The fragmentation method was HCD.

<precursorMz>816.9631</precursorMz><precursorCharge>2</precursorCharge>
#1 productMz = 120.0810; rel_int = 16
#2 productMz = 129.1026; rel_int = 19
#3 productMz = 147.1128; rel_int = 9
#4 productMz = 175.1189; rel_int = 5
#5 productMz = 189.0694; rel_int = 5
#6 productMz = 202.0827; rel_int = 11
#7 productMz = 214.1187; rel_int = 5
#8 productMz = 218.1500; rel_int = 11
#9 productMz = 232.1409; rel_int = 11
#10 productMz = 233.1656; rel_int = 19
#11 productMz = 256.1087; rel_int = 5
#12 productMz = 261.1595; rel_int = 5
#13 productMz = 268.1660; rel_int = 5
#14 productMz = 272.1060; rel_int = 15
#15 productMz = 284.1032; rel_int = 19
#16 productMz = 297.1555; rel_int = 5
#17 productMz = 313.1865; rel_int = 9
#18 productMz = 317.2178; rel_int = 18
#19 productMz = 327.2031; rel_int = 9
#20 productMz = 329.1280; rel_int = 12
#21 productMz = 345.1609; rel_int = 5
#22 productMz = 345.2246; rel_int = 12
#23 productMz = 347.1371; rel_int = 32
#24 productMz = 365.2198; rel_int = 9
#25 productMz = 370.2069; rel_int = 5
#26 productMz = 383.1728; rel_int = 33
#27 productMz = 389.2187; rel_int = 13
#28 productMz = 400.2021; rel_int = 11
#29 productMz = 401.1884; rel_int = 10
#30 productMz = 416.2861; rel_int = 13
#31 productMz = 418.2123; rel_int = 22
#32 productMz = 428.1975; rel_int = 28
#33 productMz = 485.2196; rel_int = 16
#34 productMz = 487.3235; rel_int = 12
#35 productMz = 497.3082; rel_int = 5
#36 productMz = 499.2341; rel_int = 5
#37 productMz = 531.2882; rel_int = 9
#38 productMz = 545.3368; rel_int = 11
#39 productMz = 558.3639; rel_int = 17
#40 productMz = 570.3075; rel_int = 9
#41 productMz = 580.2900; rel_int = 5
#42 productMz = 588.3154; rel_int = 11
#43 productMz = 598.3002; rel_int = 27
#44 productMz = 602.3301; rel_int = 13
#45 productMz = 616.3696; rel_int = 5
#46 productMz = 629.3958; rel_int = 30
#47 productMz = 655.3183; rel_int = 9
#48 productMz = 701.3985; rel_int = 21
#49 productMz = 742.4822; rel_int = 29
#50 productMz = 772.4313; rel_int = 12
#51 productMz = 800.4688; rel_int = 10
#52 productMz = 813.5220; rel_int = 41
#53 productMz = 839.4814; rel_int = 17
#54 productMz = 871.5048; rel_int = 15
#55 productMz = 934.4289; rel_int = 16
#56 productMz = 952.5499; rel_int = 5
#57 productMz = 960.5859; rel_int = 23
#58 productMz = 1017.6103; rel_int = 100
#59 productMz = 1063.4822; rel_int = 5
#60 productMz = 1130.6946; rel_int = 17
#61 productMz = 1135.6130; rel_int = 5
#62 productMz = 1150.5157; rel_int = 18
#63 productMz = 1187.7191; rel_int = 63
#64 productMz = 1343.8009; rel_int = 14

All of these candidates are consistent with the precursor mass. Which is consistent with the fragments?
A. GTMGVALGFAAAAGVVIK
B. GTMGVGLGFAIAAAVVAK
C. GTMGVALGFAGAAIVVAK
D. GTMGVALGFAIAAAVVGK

Option B, GTMGVGLGFAIAAAVVAK.

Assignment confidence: 98%
Fragment assignments: 1017.6103 -> y11, 1187.7191 -> y13, 813.5220 -> y9, 347.1371 -> b4, 629.3958 -> y7, 742.4822 -> y8, 428.1975 -> b5-H2O, 598.3002 -> b7-H2O, 960.5859 -> y10, 129.1026 -> y1-H2O, 317.2178 -> y3, 558.3639 -> y6, 1130.6946 -> y12, 120.0810 -> imm. F, 485.2196 -> b6-H2O, 272.1060 -> b3-H2O, 1343.8009 -> y15, 416.2861 -> y4, 389.2187 -> LGFA internal, 329.1280 -> b4-H2O, 487.3235 -> y5, 218.1500 -> y2, 313.1865 -> AAAV internal, 327.2031 -> GVGL internal, 655.3183 -> b8-H2O, 147.1128 -> y1, 189.0694 -> MG internal, 345.1609 -> MGVG internal, 214.1187 -> GVG internal